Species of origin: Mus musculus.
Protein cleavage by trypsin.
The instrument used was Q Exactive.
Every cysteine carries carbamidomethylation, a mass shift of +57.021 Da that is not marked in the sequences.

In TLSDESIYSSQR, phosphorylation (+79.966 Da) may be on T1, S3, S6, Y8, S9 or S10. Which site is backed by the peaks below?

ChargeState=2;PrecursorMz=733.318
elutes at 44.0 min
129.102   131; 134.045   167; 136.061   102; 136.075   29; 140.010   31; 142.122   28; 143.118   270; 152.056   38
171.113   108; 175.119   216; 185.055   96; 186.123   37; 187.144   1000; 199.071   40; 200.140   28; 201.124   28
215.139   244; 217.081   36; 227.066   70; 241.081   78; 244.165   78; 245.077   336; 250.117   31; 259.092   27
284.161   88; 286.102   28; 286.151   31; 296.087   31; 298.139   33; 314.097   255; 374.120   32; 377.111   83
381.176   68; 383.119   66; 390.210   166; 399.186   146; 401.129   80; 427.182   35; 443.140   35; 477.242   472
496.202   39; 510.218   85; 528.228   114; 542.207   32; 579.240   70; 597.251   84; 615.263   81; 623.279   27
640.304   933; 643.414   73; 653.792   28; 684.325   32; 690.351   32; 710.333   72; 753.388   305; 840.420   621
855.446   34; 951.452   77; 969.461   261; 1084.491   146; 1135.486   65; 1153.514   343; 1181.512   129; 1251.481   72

Compatible with b2 at 215.139 and y10 at 1251.481: S3. Not compatible: T1. S3, not S6, is consistent with y7 at 840.420, y8 at 969.461 and y9 at 1084.491. y5 at 640.304, y6 at 753.388 and y7 at 840.420: consistent with S3, not with Y8. The site is S3, that is, TLS[Phospho]DESIYSSQR.

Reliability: probable
Fragment ions: Imm-Y = 136.08, y1 = 175.12, a2 = 187.14, int. ES-H2O = 199.07, int. SI = 201.12, b2 = 215.14, int. ES = 217.08, int. DE-H2O = 227.07, int. DE = 245.08, b3-H3PO4 = 284.16, y2-NH3 = 286.15, y3 = 390.21, b4-H3PO4 = 399.19, y4 = 477.24, b5-H3PO4 = 528.23, b6-H3PO4 = 615.26, y5-NH3 = 623.28, y5 = 640.30, precursor-H3PO4²⁺ = 684.33, y6 = 753.39, y7 = 840.42, y8-H2O = 951.45, y8 = 969.46, y9 = 1084.49, y10-H3PO4 = 1153.51, y10 = 1251.48